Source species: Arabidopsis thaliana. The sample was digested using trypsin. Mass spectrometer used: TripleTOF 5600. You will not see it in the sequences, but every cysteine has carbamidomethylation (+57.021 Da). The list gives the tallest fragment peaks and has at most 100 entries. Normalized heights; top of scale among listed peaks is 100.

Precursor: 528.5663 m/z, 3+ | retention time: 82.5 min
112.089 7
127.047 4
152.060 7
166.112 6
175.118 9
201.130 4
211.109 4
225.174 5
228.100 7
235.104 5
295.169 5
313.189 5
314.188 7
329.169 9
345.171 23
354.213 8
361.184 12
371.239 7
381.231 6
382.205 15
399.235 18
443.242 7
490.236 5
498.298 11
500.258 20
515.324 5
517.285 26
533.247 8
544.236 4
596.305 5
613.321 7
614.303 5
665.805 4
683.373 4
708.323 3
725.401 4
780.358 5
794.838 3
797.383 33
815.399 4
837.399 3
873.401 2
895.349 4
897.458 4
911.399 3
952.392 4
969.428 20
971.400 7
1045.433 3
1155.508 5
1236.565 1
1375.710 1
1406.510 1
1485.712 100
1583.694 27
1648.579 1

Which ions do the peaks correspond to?
175.118,y1 +R
166.112,y2²⁺ +R
517.285,y4 +GE
345.171,y6²⁺ +GD
399.235,b3 +RIE
498.298,b4 +V
613.321,b5 +D
895.349,b7 +S[Phospho]D
952.392,b8 +G
314.188,y2-NH3
443.242,y3-NH3
500.258,y4-NH3
614.303,y5-H2O
544.236,y10-H3PO4²⁺
381.231,b3-H2O
382.205,b3-NH3
596.305,b5-NH3
797.383,b7-H3PO4
969.428,b9-H3PO4
1155.508,b11-H3PO4
371.239,a3

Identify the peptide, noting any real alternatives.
{"RIEVDS[Phospho]DGDGERR": 0.99}

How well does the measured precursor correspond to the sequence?
Expected m/z 528.5652; deviation +2.1 ppm.

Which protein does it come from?
At1g80930/F23A5_23 (At1g80930, Q9SAG7), residues 107 to 119; it is shared, with other genes numbering 2.

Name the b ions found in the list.
b3, b4, b5, b7 and b8.

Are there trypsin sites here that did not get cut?
n = 2; after R1 and R12.